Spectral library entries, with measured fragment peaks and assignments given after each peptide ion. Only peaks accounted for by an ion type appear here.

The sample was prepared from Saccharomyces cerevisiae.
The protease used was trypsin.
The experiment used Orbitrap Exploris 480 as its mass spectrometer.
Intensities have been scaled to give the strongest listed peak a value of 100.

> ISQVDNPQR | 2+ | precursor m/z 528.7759
175.119   100 [y1]
629.302   60 [y5]
728.376   60 [y6]
943.454   46 [y8]
400.233   42 [y3]
514.275   40 [y4]
856.426   40 [y7]
101.072   35 [imm Q]
419.714   25 [y7-18^2]
173.128   19 [a2]
311.171   18 [b3-18]
Match confidence: almost certain, 99%

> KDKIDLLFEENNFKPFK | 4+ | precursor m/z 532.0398
120.081   100 [imm F]
391.234   59 [y3]
129.102   30 [y1-18]
713.423   19 [b6]
147.113   13 [y1]
130.087   12 [y1-17]
294.180   12 [y2]
600.331   12 [b5]
826.512   11 [b7]
650.328   11 [y10^2]
102.055   10 [imm E]
357.216   10 [b6^2]
583.307   9 [b5-17]
372.225   7 [b3]
696.394   7 [b6-17]
519.327   7 [y4]
Match confidence: almost certain, 99%

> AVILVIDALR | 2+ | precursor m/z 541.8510
686.420   100 [y6]
171.113   72 [b2]
587.353   71 [y5]
143.118   62 [a2]
799.505   56 [y7]
284.198   53 [b3]
474.266   47 [y4]
912.590   42 [y8]
Match confidence: almost certain, 99%